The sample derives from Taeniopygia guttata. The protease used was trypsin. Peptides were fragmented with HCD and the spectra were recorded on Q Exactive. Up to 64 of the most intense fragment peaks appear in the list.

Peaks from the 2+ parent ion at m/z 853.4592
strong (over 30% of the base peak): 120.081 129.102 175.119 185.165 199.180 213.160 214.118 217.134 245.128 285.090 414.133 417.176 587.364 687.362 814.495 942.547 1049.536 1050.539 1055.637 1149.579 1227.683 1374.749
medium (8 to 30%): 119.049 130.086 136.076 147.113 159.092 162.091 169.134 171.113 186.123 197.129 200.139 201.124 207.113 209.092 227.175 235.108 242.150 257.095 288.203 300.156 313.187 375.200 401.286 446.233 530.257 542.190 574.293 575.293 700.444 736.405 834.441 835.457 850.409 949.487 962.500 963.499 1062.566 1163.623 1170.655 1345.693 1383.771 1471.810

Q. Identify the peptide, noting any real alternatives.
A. FSPFGDIQNIWLLR
Confidence in the match: almost certain, 99%

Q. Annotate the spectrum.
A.
120.081: Imm-F
159.092: Imm-W
175.119: y(1)
207.113: a(2)
235.108: b(2)
288.203: y(2)
401.286: y(3)
417.176: int(PFGD)
530.257: int(PFGDI)
587.364: y(4)
700.444: y(5)
736.405: y(12)²⁺
814.495: y(6)
942.547: y(7)
1055.637: y(8)
1170.655: y(9)
1227.683: y(10)
1374.749: y(11)
1471.810: y(12)

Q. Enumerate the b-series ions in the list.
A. b2.

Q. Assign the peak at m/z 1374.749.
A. m/z 1374.749 is labelled y(11), which refers to the last 11 residues (FGDIQNIWLLR), charge 1+.

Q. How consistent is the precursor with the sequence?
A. theoretical_mz=853.4567; error=+3.0 ppm.

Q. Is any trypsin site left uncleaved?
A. No site was missed.